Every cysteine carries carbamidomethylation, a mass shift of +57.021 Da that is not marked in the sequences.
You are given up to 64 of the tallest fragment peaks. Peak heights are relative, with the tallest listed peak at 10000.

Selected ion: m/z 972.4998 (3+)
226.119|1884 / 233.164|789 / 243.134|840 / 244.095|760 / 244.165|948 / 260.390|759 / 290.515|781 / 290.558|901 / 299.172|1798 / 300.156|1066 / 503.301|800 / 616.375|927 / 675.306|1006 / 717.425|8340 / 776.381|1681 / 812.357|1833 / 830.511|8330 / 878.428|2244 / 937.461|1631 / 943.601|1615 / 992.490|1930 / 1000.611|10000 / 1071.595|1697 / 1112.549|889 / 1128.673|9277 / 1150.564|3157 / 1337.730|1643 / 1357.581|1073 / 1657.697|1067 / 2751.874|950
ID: ALDPSFDIHDPYDSTIQGLITLTNLR
ID confidence: 0.90
PTMs: none
Theoretical neutral mass: 2914.4713 Da
Precursor error: +2.2 ppm
Share of listed intensity explained: 64%
Bond coverage: 8 of 25
Source protein: Laminin subunit beta-4 (lamb4, Q8JHV6)
Location: 204-229
Organism: Danio rerio
Observed mass: 2914.478 Da
Peak labels: y9 1000.61 | y10 1128.67 | y6 717.43 | y7 830.51 | b21²⁺ 1150.56 | int(IQG) 299.17 | y8 943.60 | b3 300.16 | y5 616.38 | y4 503.30

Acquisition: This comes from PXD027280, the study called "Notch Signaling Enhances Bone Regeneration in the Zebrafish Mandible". Biological source: Danio rerio. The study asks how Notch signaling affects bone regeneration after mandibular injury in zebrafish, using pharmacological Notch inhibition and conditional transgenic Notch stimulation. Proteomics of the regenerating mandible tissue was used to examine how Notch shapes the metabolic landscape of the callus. Conditions of this sample: material: regenerating mandible tissue. Protease: trypsin. The spectra were recorded on Q Exactive HF. Multiply charged fragments may be listed at their singly charged m/z, since the data were charge-deconvoluted.